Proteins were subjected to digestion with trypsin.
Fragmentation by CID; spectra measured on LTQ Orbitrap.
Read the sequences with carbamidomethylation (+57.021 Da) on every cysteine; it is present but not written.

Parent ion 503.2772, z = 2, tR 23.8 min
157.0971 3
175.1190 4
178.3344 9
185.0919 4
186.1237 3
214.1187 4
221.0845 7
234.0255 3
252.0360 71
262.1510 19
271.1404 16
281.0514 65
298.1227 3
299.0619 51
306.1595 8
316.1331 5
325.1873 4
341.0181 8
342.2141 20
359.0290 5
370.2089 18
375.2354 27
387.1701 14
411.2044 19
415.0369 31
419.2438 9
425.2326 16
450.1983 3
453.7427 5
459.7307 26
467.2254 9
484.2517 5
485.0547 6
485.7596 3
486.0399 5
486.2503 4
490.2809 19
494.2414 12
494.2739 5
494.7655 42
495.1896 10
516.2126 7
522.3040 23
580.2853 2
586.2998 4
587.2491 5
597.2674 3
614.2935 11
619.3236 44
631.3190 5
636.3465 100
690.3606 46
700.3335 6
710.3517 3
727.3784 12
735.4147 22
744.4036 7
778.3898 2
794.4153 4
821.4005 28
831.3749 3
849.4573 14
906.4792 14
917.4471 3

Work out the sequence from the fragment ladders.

In neutral form, the 2+ precursor at m/z 503.2772 has a mass of 1004.540 Da.

y series, C-terminal end first, starting from the mass of water plus a proton (19.018):
y1 175.1190: +156.1012 = R
y2 262.1510: +87.0320 = S
y3 375.2354: +113.0844 = L/I
y4 522.3040: +147.0686 = F
y5 636.3465: +114.0425 = N
y6 735.4147: +99.0682 = V
y7 849.4573: +114.0426 = N
y8 906.4792: +57.0219 = G
The last y ion falls 99.07 short of MH+, which corresponds to V

Beginning at a proton (1.007), read the b ions from the N-terminus:
b ion 157.0971: +156.0898 = a gap (could be R, or G + V, in either order)
b ion 271.1404: +114.0433 = N
b ion 370.2089: +99.0685 = V
b ion 484.2517: +114.0428 = N
b ion 631.3190: +147.0673 = F
b ion 744.4036: +113.0846 = L/I
Difference between MH+ less water and the last b ion: 243.13 = a gap (could be D + K, or R + S, in either order)

Assigned peptide VGNVNFISR, theoretical mass 1004.540 Da. Telling L from I takes more than these masses.

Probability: 0.99
Identified fragments:
y1	175.1190
y2	262.1510
y3	375.2354
y4	522.3040
y5	636.3465
y6	735.4147
y7	849.4573
y7 2+	425.2326
y8	906.4792
y8 2+	453.7427
b2	157.0971
b3	271.1404
b4	370.2089
b5	484.2517
b6	631.3190
b7	744.4036
y5-NH3	619.3236
b5-NH3	467.2254
b6-NH3	614.2935
b7-NH3	727.3784
a4	342.2141
precursor-H2O 2+	494.2739
precursor-NH3 2+	494.7655
int. NV-CO	186.1237
int. NV	214.1187